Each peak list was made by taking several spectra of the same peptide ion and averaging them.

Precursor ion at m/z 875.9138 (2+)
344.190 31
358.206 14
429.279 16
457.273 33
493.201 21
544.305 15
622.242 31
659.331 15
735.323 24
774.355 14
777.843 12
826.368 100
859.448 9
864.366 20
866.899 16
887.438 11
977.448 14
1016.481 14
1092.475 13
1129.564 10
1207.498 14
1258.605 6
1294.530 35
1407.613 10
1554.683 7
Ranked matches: {"VPFLSDDLEIEC(+57.02)EGK": 0.50, "VPFISDDLEIEC(+57.02)EGK": 0.50}
Interpreted peaks under the best match:
344.190 31 b3
358.206 14 int(PFL)
429.279 16 a4
457.273 33 b4
493.201 21 y4
544.305 15 b5
622.242 31 y5
659.331 15 b6
735.323 24 y6
774.355 14 b7
777.843 12 y13^2+
826.368 100 y14^2+
859.448 9 a8
864.366 20 y7
866.899 16 precursor-H2O^2+
887.438 11 b8
977.448 14 y8
1016.481 14 b9
1092.475 13 y9
1129.564 10 b10
1207.498 14 y10
1258.605 6 b11
1294.530 35 y11
1407.613 10 y12
1554.683 7 y13

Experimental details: Sample organism: Zea mays. How were the ions fragmented? By CID.